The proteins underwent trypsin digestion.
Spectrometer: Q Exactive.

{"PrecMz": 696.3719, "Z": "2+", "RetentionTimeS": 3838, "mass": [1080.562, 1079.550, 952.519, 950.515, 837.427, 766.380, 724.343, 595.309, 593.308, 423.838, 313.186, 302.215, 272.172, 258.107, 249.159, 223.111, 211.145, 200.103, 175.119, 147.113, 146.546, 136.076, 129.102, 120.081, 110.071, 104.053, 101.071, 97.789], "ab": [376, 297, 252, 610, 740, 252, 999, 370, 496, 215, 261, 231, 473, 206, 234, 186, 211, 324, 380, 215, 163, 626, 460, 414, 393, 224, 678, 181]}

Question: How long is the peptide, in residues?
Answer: 12 residues in total.

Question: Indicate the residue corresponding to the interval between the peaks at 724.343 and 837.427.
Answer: With a residue mass of 113.084, leucine or isoleucine (L/I) matches the gap of 113.084.

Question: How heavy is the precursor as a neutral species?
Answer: M = (m/z − 1.00728) × 2 = 1390.729 Da.

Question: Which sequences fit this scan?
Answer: LAQELLMSLSMR - 99%

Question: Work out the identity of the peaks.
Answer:
y6: 724.343
y7: 837.427
imm(Q): 101.071
y8: 950.515
y5: 593.308
y1: 175.119
y9 isotope: 1080.562
y10-H2O++: 595.309
int. AQ: 200.103
y9: 1079.550
b3: 313.186
imm(M): 104.053
int. QE: 258.107

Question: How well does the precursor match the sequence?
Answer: The calculated m/z is 696.3729, so the error is -1.4 ppm.

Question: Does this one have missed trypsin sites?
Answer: No site was missed.